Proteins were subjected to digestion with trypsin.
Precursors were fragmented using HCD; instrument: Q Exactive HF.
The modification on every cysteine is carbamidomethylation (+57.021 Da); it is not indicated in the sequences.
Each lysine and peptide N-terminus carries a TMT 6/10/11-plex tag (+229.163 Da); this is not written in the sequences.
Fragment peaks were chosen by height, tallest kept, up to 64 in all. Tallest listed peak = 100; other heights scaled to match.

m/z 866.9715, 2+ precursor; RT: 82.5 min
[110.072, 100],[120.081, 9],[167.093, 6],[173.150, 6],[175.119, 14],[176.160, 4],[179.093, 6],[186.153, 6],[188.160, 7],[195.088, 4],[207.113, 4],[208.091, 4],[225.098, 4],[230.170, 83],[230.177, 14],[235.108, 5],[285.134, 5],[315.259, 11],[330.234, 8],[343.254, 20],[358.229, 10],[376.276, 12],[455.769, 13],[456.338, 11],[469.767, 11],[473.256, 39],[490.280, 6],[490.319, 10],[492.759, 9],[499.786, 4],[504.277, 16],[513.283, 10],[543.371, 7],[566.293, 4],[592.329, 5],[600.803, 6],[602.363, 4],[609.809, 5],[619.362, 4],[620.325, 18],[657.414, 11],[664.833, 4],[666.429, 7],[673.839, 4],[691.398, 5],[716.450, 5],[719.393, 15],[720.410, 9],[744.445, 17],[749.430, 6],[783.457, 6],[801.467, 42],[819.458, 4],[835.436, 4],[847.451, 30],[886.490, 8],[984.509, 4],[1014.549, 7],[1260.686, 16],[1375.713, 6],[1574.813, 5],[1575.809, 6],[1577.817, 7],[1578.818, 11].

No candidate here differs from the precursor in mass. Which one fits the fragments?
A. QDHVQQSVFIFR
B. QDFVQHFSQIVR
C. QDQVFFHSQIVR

Answer: B (QDFVQHFSQIVR). Matched b and y ions by option: 5 for A, 17 for B and 11 for C.

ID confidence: almost certain, 99%
Assigned peaks: 175.119 = y1, 602.363 = y5, 749.430 = y6, 886.490 = y7, 1014.549 = y8, 1260.686 = y10, 1375.713 = y11, 358.229 = b1, 473.256 = b2, 620.325 = b3, 719.393 = b4, 847.451 = b5, 984.509 = b6, 492.759 = b6++, 566.293 = b7++, 609.809 = b8++, 673.839 = b9++, 600.803 = b8-H2O++, 664.833 = b9-H2O++, 330.234 = a1, 592.329 = a3, 691.398 = a4, 819.458 = a5, 207.113 = int(FS-CO), 235.108 = int(FS), 285.134 = int(HF), 110.072 = imm(H), 120.081 = imm(F), 230.170 = whole tag